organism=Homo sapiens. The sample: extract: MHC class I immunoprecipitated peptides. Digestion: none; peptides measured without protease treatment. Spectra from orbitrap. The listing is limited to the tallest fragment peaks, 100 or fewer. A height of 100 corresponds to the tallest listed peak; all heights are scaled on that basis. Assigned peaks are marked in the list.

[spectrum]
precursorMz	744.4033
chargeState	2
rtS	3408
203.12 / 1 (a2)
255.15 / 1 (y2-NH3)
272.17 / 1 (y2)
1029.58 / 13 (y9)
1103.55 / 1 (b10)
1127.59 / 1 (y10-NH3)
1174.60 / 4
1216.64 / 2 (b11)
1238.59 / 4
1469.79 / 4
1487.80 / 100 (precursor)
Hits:
- MVIDSRNSSILPR (good, 90%)
Mass error: -0.4 ppm
Explained intensity: 91%
Bonds covered: 3 of 12
Source protein: Sorting and assembly machinery component 50 homolog (SAMM50, Q9Y512)
Observed mass: 1486.792 Da
Order not shown by the fragments: M1-D4, S5-I10, P12-R13